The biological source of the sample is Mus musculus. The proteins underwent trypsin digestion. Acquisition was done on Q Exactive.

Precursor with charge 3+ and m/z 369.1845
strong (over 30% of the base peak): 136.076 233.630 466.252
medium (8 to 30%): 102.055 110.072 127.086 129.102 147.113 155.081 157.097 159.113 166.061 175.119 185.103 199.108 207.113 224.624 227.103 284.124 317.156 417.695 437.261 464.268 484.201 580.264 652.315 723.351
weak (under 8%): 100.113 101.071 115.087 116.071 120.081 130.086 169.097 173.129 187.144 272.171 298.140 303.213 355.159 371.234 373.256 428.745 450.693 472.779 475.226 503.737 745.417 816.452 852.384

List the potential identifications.
VGPEAADPHGR
Assignment confidence: 99%

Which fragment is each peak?
233.630 (y4^2+), 466.252 (y4), 129.102 (a2), 110.072 (imm(H)), 127.086 (internal GP-CO), 175.119 (y1), 155.081 (internal GP), 484.201 (internal PEAAD), 185.103 (y3^2+), 227.103 (internal PE), 284.124 (internal GPE), 199.108 (internal PE-CO), 417.695 (y8-H2O^2+), 723.351 (y7), 102.055 (imm(E)), 157.097 (b2), 317.156 (y9^3+), 652.315 (y6), 298.140 (internal PEA), 503.737 (y10^2+), 355.159 (internal GPEA), 475.226 (y9^2+)